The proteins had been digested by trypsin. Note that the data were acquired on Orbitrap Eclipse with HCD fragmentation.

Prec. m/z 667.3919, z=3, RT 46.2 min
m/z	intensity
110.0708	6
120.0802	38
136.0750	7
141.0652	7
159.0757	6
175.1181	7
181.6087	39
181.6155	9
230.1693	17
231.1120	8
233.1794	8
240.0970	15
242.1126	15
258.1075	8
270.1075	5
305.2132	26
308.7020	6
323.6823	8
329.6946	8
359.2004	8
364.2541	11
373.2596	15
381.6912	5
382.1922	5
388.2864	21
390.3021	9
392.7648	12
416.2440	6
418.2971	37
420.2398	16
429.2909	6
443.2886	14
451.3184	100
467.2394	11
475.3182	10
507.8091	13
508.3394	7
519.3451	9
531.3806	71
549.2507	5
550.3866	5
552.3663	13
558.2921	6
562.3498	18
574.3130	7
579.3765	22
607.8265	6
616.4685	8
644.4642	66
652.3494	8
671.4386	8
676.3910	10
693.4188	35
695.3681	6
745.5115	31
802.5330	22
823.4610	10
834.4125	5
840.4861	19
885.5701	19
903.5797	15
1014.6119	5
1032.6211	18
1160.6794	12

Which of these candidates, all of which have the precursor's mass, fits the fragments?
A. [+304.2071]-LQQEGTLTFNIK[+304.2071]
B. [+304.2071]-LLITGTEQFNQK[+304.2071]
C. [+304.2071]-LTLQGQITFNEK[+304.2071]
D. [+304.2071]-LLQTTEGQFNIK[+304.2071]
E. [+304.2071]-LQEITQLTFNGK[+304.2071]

Option B. b and y ions with a match: 2 for A, 12 for B, 3 for C, 3 for D and 3 for E.

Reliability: 99%
Assigned peaks: 120.0802 = Imm-F | 141.0652 = int. TG-H2O | 159.0757 = int. TG | 240.0970 = int. EQ-H2O | 258.1075 = int. EQ | 305.2132 = tag ion | 390.3021 = a1 | 418.2971 = b1 | 451.3184 = y1 | 531.3806 = b2 | 562.3498 = y2-NH3 | 579.3765 = y2 | 616.4685 = a3 | 644.4642 = b3 | 676.3910 = y3-NH3 | 693.4188 = y3 | 745.5115 = b4 | 802.5330 = b5 | 823.4610 = y4-NH3 | 840.4861 = y4 | 885.5701 = b6-H2O | 903.5797 = b6 | 1014.6119 = b7-H2O | 1032.6211 = b7 | 1160.6794 = b8